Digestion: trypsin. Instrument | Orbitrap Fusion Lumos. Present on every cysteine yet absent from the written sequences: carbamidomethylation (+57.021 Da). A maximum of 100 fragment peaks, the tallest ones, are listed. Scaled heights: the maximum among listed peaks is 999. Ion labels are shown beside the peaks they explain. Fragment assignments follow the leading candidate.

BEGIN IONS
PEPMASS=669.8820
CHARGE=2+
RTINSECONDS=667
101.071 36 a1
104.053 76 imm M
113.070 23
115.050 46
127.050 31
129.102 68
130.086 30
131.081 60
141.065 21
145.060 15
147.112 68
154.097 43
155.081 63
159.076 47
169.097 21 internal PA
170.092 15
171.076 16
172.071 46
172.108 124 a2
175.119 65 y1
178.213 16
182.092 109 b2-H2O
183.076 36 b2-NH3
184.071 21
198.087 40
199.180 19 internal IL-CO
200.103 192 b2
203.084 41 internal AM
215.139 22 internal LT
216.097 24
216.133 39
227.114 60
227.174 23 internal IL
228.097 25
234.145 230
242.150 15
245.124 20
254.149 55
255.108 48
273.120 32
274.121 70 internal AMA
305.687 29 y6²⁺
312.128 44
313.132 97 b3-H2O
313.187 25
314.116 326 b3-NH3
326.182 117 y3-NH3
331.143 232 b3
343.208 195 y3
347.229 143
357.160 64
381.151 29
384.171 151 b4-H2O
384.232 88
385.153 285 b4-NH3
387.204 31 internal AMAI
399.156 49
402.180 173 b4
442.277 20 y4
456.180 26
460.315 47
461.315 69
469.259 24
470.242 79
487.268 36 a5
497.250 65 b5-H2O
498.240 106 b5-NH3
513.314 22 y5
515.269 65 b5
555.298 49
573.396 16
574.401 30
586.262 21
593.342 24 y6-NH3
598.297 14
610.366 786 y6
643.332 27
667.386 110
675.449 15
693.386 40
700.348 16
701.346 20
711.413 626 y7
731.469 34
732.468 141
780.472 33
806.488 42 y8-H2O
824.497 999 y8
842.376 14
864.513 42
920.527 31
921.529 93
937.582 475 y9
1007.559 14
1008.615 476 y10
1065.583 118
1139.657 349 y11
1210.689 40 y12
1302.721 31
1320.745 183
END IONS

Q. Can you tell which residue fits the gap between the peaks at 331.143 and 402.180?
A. The distance between the peaks is 71.037, which fits the residue mass of alanine (A), 71.037.

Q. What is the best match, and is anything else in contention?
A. QAMAILTPAVPAR (confidence 0.99)

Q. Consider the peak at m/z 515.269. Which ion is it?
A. At m/z 515.269 the ion is b5, which denotes the first 5 residues (QAMAI), charge 1+.

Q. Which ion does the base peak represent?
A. m/z 824.497 represents y8, namely the last 8 residues (LTPAVPAR), charge 1+.

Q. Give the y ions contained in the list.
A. y1, y3, y4, y5, y6, y7, y8, y9, y10, y11 and y12.